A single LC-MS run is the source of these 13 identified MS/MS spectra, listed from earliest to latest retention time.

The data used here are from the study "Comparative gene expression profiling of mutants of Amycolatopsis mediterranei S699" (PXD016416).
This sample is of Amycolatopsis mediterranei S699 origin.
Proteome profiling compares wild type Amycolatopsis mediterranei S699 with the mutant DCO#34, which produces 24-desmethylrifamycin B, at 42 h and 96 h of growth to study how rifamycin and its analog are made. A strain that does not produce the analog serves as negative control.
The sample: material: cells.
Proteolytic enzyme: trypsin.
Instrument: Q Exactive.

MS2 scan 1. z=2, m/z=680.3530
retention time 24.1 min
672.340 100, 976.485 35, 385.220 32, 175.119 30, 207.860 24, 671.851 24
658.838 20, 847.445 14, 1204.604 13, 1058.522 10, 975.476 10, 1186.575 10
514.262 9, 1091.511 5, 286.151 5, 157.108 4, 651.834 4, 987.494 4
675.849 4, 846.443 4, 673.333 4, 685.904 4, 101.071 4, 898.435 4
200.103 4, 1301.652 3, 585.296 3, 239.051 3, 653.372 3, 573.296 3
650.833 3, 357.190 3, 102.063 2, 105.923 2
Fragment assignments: 175.119 y1; 846.443 y8; 975.476 y9; 385.220 b3; 514.262 b4; 585.296 b5; 157.108 y1-18; 286.151 y2-17; 357.190 y3-17; 1186.575 y11-17; 898.435 b8-17; 101.071 Q immonium
Proposed peptides:
- RLDEATTQAAQR [0.90]
Elemental formula: C54H94N20O21; Calculated monoisotopic mass: 1358.6902 Da; Precursor mass error: +0.9 ppm; Intensity explained: 29%; From protein: Cell division protein DivIVA (RAM_41685, A0A9R0P5S6); Species: Amycolatopsis mediterranei; Neutral mass: 1358.691 Da

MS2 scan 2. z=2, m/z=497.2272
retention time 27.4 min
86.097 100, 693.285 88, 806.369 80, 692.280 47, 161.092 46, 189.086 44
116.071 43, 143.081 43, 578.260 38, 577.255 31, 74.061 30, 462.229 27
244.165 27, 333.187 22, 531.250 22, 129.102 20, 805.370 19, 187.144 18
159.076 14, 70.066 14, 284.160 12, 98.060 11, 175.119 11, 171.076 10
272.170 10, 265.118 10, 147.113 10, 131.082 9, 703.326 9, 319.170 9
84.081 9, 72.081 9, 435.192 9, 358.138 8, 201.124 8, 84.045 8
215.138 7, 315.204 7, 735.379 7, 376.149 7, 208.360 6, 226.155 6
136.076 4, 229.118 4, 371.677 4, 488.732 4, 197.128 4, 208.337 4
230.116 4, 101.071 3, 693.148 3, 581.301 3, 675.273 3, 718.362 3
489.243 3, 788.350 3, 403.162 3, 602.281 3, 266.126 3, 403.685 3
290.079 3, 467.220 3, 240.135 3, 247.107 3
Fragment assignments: 175.119 y1; 333.187 y3; 462.229 y4; 577.255 y5; 692.280 y6; 805.370 y7; 189.086 b2; 171.076 b2-18; 284.160 b3-18; 161.092 a2; 74.061 T immonium; 84.045 E-18 immonium; 86.097 L/I immonium
Proposed peptides:
- STLDDEGTR [0.99]
Elemental formula: C38H64N12O19; Calculated monoisotopic mass: 992.4411 Da; Precursor mass error: -1.2 ppm; Intensity explained: 39%; From protein: Porphobilinogen deaminase (hemC, A0A9R0NQZ3); Species: Amycolatopsis mediterranei; Neutral mass: 992.440 Da

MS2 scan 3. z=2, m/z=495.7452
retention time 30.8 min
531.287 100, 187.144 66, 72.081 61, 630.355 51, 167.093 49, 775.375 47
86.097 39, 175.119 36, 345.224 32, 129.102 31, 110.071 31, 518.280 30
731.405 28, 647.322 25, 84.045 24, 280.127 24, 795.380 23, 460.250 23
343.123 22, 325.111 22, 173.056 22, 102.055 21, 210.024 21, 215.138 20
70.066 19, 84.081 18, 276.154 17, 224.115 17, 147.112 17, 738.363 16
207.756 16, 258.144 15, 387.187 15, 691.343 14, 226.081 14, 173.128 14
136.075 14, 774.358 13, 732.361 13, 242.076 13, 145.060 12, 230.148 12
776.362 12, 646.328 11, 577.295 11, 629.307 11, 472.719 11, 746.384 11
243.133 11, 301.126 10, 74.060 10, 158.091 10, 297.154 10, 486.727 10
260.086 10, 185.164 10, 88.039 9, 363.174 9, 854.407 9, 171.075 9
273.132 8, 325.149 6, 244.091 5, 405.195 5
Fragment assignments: 175.119 y1; 345.224 y3; 460.250 y4; 531.287 y5; 630.355 y6; 731.405 y7; 173.056 b2; 260.086 b3; 158.091 y1-17; 242.076 b3-18; 343.123 b4-18; 88.039 a1; 145.060 a2; 387.187 int(TVAD); 72.081 V immonium; 74.060 T immonium
Proposed peptides:
- DGSTVADVAR [0.99]
Elemental formula: C39H67N13O17; Calculated monoisotopic mass: 989.4778 Da; Precursor mass error: -2.0 ppm; Intensity explained: 34%; From protein: Two-component system response regulator (RAM_33865, A0A9R0P2Z9); Species: Amycolatopsis mediterranei; Neutral mass: 989.476 Da

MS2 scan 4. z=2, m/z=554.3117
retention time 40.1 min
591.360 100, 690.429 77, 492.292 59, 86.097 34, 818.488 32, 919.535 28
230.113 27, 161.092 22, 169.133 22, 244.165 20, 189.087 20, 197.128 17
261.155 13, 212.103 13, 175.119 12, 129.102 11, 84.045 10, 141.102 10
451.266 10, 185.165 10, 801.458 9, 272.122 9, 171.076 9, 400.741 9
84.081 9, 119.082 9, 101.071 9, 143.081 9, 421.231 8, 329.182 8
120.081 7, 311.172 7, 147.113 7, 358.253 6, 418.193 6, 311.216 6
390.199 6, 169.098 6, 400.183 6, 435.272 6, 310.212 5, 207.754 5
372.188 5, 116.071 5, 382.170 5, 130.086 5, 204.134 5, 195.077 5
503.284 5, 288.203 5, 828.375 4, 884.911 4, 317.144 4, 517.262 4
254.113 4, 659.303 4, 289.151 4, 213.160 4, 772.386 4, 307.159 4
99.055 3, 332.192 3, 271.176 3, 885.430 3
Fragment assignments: 175.119 y1; 288.203 y2; 435.272 y3; 492.292 y4; 591.360 y5; 690.429 y6; 818.488 y7; 919.535 y8; 189.087 b2; 418.193 b4; 517.262 b5; 271.176 y2-17; 801.458 y7-17; 451.266 y8-18^2; 171.076 b2-18; 272.122 b3-18; 400.183 b4-18; 161.092 a2; 390.199 a4; 212.103 int(TQ-18); 230.113 int(TQ); 311.172 int(TQV-18); 317.144 int(STQ); 329.182 int(TQV); 84.045 Q-17 immonium; 86.097 L/I immonium; 101.071 Q immonium; 120.081 F immonium
Proposed peptides:
- TSTQVVGFLR [0.99]
Elemental formula: C49H82N14O15; Calculated monoisotopic mass: 1106.6084 Da; Precursor mass error: +0.4 ppm; Intensity explained: 68%; From protein: Glycerol-3-phosphate dehydrogenase (RAM_04725, A0A9R0NRQ9); Species: Amycolatopsis mediterranei; Neutral mass: 1106.609 Da

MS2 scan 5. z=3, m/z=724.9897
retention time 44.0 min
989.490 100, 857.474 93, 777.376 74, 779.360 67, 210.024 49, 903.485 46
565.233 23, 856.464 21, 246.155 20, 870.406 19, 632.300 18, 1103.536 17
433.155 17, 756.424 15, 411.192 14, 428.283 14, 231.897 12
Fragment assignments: 246.155 y2; 632.300 y6; 779.360 y7; 989.490 y9; 1103.536 y10; 777.376 y14^2; 870.406 y15^2; 565.233 int(PDTHN)
Proposed peptides:
- GSSDSWPDTHNPLFADAEAR [0.90]
Elemental formula: C93H133N27O34; Calculated monoisotopic mass: 2171.9508 Da; Precursor mass error: -1.6 ppm; Intensity explained: 54%; From protein: Acetyl-CoA acetyltransferase (RAM_41655, A0A9R0UDH0); Species: Amycolatopsis mediterranei; Neutral mass: 2171.947 Da

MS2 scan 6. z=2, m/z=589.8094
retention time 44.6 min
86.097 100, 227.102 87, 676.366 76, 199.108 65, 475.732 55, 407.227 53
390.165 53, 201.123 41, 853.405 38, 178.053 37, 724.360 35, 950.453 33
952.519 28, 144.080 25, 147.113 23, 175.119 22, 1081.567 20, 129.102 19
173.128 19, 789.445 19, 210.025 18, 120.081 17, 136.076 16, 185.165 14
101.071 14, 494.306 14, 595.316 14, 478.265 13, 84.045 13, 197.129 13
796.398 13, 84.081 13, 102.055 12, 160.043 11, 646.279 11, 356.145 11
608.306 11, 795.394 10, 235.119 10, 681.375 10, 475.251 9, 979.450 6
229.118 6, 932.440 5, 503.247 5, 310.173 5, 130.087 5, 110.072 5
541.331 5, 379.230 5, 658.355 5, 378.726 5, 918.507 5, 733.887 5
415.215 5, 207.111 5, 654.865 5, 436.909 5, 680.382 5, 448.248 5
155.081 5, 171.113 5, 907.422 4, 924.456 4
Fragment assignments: 147.113 y1; 310.173 y2; 407.227 y3; 478.265 y4; 676.366 y6; 789.445 y7; 952.519 y8; 1081.567 y9; 227.102 b2; 390.165 b3; 503.247 b4; 129.102 y1-18; 130.087 y1-17; 658.355 y6-18; 199.108 a2; 475.251 a4; 84.045 E-18 immonium; 84.081 K-17 immonium; 86.097 L/I immonium; 102.055 E immonium; 136.076 Y immonium
Proposed peptides:
- PEYLPTAPYK [0.99]
Elemental formula: C57H83N11O16; Calculated monoisotopic mass: 1177.6019 Da; Precursor mass error: +2.0 ppm; Intensity explained: 52%; From protein: Histidine--tRNA ligase (hisS, A0A9R0NRP9); Species: Amycolatopsis mediterranei; Neutral mass: 1177.604 Da
Probably co-isolated: DLPEEFTATR/2 at m/z 589.79, with 175.119 y1; 229.118 b2; 448.248 y4; 595.316 y5; 724.360 y6; 853.405 y7; 950.453 y8

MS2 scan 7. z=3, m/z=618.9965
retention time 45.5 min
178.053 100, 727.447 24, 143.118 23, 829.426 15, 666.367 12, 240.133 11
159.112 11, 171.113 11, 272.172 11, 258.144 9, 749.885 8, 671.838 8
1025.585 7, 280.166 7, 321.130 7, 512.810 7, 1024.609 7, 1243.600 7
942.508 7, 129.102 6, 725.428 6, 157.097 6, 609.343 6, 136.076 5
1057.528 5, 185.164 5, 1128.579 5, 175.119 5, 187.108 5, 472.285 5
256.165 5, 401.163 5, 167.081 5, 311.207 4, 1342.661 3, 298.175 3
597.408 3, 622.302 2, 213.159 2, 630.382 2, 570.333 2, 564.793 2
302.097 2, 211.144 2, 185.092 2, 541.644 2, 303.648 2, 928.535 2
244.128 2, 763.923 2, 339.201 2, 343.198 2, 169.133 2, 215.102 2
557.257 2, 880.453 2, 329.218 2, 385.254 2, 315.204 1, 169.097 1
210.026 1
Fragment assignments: 175.119 y1; 272.172 y2; 385.254 y3; 472.285 y4; 609.343 y5; 666.367 y6; 829.426 y7; 942.508 y8; 1057.528 y9; 1128.579 y10; 564.793 y10^2; 1243.600 y11; 622.302 y11^2; 1342.661 y12; 671.838 y12^2; 749.885 y14^2; 171.113 b2; 258.144 b3; 240.133 b3-18; 339.201 b4-18; 143.118 a2; 244.128 int(SVG); 256.165 int(VGV); 280.166 int(SIP-18); 298.175 int(SIP); 302.097 int(DAD); 343.198 int(SVGV); 401.163 int(VDAD); 136.076 Y immonium
Proposed peptides:
- GLSVGVVDADIYGHSIPR [0.99]
Elemental formula: C82H131N23O26; Calculated monoisotopic mass: 1853.9636 Da; Precursor mass error: +2.2 ppm; Intensity explained: 45%; From protein: Iron-sulfur cluster carrier protein (RAM_05445, A0A9R0U6G4); Species: Amycolatopsis mediterranei; Neutral mass: 1853.968 Da

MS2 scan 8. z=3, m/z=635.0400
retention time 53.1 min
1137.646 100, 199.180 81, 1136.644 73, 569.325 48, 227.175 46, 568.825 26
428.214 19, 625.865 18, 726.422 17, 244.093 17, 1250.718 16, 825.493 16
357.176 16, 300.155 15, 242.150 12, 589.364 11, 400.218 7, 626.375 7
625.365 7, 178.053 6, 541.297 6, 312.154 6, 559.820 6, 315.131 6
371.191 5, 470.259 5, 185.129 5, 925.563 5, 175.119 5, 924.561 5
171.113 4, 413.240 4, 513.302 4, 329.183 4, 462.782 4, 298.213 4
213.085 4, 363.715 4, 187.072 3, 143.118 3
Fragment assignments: 175.119 y1; 589.364 y5; 726.422 y6; 363.715 y6^2; 825.493 y7; 924.561 y8; 462.782 y8^2; 1136.644 y10; 568.825 y10^2; 625.365 y11^2; 227.175 b2; 298.213 b3; 413.240 b4; 541.297 b6; 559.820 y10-18^2; 199.180 a2; 513.302 a6; 143.118 int(GL-28); 171.113 int(GL); 185.129 int(LA); 187.072 int(AD); 213.085 int(PD); 242.150 int(AGL); 244.093 int(DAG); 300.155 int(LAD); 312.154 int(PDV); 315.131 int(ADAG); 357.176 int(DAGL); 371.191 int(LADA); 925.563 y8 iso1; 1137.646 y10 iso1
Proposed peptides:
- LLADAGLLPDVVHTSLLR [0.99]
Elemental formula: C86H147N23O25; Calculated monoisotopic mass: 1902.0938 Da; Precursor mass error: +2.3 ppm; Intensity explained: 80%; From protein: 2,3-bisphosphoglycerate-dependent phosphoglycerate mutase (gpmA, A0A9R0NQX3); Species: Amycolatopsis mediterranei; Neutral mass: 1902.098 Da

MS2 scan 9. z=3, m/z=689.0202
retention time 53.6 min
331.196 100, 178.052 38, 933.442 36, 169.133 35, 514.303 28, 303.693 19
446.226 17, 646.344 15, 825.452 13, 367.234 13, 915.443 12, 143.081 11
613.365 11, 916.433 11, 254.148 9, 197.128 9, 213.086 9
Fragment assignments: 331.196 y3; 446.226 y4; 646.344 y6; 933.442 y9; 143.081 b2; 915.443 y9-18; 916.433 y9-17; 169.133 int(PV-28); 197.128 int(PV); 213.086 int(DP); 254.148 int(PVG); 367.234 int(PVGL); 514.303 int(PVGLF); 613.365 int(PVGLFV)
Proposed peptides:
- AAPVGLFVETFGTETVDPSK [0.90]
Elemental formula: C94H145N21O31; Calculated monoisotopic mass: 2064.0415 Da; Precursor mass error: -1.3 ppm; Intensity explained: 82%; From protein: S-adenosylmethionine synthase (metK, A0A9R0NVA1); Species: Amycolatopsis mediterranei; Neutral mass: 2064.039 Da

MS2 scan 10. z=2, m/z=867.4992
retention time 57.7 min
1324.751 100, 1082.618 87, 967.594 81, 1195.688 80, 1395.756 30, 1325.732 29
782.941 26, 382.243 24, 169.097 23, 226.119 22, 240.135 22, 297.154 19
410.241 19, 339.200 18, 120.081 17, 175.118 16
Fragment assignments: 175.118 y1; 967.594 y9; 1082.618 y10; 1195.688 y11; 1324.751 y12; 1395.756 y13; 339.200 b4; 410.241 b5; 382.243 a5; 169.097 int(PA); 226.119 int(GPA); 240.135 int(PAA); 297.154 int(GPAA)
Proposed peptides:
- LGPAAELDVPALLDALR [0.90]
Elemental formula: C78H132N20O24; Calculated monoisotopic mass: 1732.9723 Da; Precursor mass error: +6.6 ppm; Intensity explained: 88%; From protein: Dihydroxyacetone kinase (RAM_39800, A0A9R0P551); Species: Amycolatopsis mediterranei; Neutral mass: 1732.984 Da

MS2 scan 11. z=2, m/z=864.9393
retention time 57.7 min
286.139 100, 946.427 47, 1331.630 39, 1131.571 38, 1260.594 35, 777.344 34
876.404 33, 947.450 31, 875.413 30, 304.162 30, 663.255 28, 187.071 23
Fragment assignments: 304.162 y2; 663.255 y5; 875.413 y7; 187.071 b2; 286.139 b3
Proposed peptides:
- DAVLAEALAVLDEDER [0.90]
Elemental formula: C73H121N19O29; Calculated monoisotopic mass: 1727.8578 Da; Precursor mass error: +3.6 ppm; Intensity explained: 45%; From protein: Methylthioribose-1-phosphate isomerase (mtnA, A0A9R0P3F2); Species: Amycolatopsis mediterranei; Neutral mass: 1727.864 Da

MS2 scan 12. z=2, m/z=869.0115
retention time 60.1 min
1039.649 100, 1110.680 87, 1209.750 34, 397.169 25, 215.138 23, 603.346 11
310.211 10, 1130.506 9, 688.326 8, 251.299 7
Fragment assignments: 603.346 y5; 1039.649 y9; 1110.680 y10; 1209.750 y11; 397.169 b4-18; 215.138 a2
Proposed peptides:
- EIGDLVAPLLLVSEIR [0.90]
Elemental formula: C79H137N19O24; Calculated monoisotopic mass: 1736.0084 Da; Precursor mass error: +0.0 ppm; Intensity explained: 89%; From protein: Xylitol oxidase (RAM_22540, A0A9R0U9T2); Species: Amycolatopsis mediterranei; Neutral mass: 1736.008 Da

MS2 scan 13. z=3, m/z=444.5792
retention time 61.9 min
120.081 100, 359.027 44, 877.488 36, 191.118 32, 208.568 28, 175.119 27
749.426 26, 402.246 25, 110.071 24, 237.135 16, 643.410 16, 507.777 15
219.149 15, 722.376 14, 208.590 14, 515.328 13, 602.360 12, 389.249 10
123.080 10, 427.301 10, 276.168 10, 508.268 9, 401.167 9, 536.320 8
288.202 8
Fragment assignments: 175.119 y1; 288.202 y2; 402.246 y3; 515.328 y4; 602.360 y5; 749.426 y6; 877.488 y7; 507.777 y8^2; 191.118 a2; 237.135 int(VH); 110.071 H immonium; 120.081 F immonium
Proposed peptides:
- AFVHQFSLNLR [0.99]
Elemental formula: C62H94N18O15; Calculated monoisotopic mass: 1330.7146 Da; Precursor mass error: +0.9 ppm; Intensity explained: 63%; From protein: Short-chain dehydrogenase/reductase SDR (RAM_35405, A0A9R0UC49); Species: Amycolatopsis mediterranei; Neutral mass: 1330.716 Da